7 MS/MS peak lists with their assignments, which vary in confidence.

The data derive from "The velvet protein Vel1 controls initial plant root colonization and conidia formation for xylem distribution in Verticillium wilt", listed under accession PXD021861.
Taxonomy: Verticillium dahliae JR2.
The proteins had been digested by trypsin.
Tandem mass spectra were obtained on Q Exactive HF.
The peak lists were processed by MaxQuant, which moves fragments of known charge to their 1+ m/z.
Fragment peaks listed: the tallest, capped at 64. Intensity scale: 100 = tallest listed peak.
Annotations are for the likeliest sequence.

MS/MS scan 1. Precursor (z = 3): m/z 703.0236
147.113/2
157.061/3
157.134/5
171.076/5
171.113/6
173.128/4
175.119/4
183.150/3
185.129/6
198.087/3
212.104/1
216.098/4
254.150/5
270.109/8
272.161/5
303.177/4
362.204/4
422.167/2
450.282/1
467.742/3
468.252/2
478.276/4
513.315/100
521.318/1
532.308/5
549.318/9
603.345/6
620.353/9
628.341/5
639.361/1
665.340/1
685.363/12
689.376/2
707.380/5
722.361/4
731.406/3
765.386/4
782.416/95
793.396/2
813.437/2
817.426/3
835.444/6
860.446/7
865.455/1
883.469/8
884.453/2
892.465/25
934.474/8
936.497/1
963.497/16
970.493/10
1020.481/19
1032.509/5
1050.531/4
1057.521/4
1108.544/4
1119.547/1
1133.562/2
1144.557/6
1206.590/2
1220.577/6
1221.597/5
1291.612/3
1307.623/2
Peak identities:
- 175.119: y1 +R
- 303.177: y3 +AG
- 513.315: y5 +PL
- 628.341: y6 +D
- 685.363: y7 +G
- 782.416: y8 +P
- 883.469: y9 +T
- 970.493: y10 +S
- 1057.521: y11 +S
- 1144.557: y12 +S
- 171.113: b2 +AV
- 478.276: b5 +LGH
- 549.318: b6 +A
- 620.353: b7 +A
- 707.380: b8 +S
- 835.444: b9 +Q
- 892.465: b10 +G
- 963.497: b11 +A
- 1050.531: b12 +S
- 765.386: y8-NH3
- 865.455: y9-H2O
- 689.376: b8-H2O
- 817.426: b9-H2O
- 1119.547: b13-H2O
- 1206.590: b14-H2O
- 1307.623: b15-H2O
- 450.282: a5
- 521.318: a6
- 157.134: int. LA-CO
- 185.129: int. LA
- 198.087: int. SQ-H2O
- 216.098: int. SQ
- 270.109: int. PGD
What it could be:
1. AVLGHAASQGASSSTPGDPLAGR (99%)
Precursor mass error: +1.7 ppm

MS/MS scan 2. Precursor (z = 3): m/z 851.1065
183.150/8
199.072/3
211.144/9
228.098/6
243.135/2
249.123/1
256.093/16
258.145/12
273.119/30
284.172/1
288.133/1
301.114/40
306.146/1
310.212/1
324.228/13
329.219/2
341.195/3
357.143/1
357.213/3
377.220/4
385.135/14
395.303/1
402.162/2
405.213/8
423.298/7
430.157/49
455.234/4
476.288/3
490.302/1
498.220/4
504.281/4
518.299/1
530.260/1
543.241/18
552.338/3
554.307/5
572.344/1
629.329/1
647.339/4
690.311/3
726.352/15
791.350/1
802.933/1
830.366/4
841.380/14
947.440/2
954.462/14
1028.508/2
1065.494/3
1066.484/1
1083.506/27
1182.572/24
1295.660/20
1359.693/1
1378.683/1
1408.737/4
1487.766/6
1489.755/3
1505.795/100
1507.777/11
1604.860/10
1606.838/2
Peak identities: no ion series assigned
What it could be: not identified

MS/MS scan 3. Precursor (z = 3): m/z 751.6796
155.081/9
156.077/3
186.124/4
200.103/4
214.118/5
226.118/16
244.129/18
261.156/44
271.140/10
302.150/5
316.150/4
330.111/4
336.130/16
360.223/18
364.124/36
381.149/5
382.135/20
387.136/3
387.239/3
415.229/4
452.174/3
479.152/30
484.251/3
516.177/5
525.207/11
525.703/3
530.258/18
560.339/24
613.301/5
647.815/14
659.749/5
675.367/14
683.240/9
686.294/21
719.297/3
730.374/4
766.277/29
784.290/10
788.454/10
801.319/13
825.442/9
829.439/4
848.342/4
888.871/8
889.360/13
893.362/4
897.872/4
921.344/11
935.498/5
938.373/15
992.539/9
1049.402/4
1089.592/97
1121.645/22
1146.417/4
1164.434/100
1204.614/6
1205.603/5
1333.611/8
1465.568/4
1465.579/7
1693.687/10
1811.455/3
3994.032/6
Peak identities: no ion series assigned
What it could be: unknown

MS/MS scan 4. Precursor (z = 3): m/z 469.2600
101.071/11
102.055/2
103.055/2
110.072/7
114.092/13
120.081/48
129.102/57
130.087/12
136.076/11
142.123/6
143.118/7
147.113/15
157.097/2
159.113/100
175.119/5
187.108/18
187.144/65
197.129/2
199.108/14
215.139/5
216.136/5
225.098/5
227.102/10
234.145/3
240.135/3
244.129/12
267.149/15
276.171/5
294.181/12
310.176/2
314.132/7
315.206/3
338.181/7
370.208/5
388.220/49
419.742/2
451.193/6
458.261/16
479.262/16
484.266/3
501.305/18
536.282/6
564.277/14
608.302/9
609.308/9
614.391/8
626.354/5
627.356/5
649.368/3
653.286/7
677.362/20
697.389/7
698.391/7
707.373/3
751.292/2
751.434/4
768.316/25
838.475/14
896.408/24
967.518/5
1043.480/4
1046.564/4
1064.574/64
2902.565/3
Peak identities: no ion series assigned
What it could be: not identified

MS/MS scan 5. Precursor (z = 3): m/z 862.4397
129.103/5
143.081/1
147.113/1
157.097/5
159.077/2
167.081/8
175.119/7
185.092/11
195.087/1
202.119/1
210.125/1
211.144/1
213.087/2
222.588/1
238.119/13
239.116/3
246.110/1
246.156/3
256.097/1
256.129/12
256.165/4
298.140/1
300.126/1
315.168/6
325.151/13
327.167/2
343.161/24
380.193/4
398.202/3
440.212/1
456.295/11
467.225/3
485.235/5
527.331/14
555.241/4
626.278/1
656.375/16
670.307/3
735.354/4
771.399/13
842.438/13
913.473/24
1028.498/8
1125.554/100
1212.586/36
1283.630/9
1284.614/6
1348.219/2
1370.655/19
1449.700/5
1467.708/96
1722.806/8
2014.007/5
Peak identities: no ion series assigned
What it could be: unidentified

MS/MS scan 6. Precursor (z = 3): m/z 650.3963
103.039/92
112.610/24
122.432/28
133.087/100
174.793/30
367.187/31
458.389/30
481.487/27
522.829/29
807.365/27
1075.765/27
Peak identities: no ion series assigned
What it could be: no confident match

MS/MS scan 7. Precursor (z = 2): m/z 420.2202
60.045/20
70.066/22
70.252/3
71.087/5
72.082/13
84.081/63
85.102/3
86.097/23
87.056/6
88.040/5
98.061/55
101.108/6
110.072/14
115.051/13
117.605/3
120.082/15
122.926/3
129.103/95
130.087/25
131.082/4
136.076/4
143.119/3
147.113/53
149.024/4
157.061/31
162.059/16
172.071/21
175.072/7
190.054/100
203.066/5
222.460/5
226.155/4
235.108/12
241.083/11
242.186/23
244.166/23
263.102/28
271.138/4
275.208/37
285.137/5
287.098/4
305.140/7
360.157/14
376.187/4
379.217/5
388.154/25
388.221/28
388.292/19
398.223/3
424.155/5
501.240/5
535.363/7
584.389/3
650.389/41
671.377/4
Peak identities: no ion series assigned
What it could be: not identified